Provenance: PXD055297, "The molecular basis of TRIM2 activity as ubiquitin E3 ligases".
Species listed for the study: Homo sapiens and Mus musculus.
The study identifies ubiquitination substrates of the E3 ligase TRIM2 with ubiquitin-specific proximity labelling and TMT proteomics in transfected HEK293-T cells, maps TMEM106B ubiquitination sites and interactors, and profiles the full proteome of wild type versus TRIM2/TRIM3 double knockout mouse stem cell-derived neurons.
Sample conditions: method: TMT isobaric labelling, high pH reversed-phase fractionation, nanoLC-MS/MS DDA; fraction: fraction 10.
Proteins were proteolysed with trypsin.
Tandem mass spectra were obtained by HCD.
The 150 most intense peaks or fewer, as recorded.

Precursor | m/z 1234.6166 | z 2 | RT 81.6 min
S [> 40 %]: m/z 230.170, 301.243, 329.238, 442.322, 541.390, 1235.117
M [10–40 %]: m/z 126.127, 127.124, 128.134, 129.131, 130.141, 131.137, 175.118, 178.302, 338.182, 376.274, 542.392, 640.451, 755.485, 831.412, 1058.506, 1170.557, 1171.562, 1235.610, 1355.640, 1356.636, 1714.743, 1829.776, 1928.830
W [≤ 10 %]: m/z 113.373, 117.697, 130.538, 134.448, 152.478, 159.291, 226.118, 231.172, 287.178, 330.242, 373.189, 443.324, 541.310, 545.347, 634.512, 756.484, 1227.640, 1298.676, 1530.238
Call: (tmt)-VIVVDENDNAPQFMTVEYR (99%)
Formula: C106[13C]4H171N26[15N]O35S
Calculated mass: 2467.2256 Da
Explained intensity: 75%
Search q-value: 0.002
Observed mass: 2467.219 Da
Marked peaks: y1 175.118, y2 338.182, y9 1170.557, y11 1355.640, b1 329.238, b2 442.322, b3 541.390, b5 755.485, b9 1227.640, b10 1298.676, a1 301.243, PQ internal 226.118, PQF internal 373.189, cleaved tag 230.170, reporter 126.127, reporter 127.124, reporter 128.134, reporter 129.131, reporter 130.141, reporter 131.137, cleaved tag 13C 231.172, b1 13C 330.242, b2 13C 443.324, b3 13C 542.392, b5 13C 756.484, y9 13C 1171.562, y11 13C 1356.636